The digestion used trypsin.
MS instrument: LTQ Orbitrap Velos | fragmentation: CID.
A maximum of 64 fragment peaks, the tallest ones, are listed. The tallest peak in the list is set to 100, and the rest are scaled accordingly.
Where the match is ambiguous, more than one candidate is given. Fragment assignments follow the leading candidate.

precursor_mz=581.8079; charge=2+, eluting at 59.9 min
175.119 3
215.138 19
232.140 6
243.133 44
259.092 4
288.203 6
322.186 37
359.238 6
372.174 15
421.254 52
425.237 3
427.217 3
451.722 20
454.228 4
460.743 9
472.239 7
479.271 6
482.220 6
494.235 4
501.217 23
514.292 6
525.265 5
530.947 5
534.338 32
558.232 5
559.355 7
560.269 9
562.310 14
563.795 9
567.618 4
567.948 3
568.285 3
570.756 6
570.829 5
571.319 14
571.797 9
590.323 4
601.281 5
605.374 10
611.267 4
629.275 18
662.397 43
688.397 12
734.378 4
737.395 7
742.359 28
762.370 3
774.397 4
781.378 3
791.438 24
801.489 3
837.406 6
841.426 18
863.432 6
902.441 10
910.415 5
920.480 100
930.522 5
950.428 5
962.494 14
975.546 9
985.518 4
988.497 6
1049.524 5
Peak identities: y1 +R at 175.119 | y2 +F at 322.186 | y3 +V at 421.254 | y4 +I at 534.338 | y5 +A at 605.374 | y6 +G at 662.397 | y7 +E at 791.438 | y8 +E at 920.480 | y8++ at 460.743 | y9 +E at 1049.524 | y9++ at 525.265 | b2 +IE at 243.133 | b3 +E at 372.174 | b4 +E at 501.217 | b6 +GA at 629.275 | b7 +I at 742.359 | b8 +V at 841.426 | b9 +F at 988.497 | b6-H2O at 611.267 | a2 at 215.138 | a6 at 601.281 | int EE at 259.092
Suggested sequence: IEEEGAIVFR
Reliability: secure
Other possibilities: n/a
Modified residues: none
Chemical formula: C52H83N13O17
Theoretical neutral mass: 1161.6030 Da
Precursor mass error: -1.5 ppm
Explained intensity: 65%
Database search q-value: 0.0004
Residues whose order the peaks leave open: none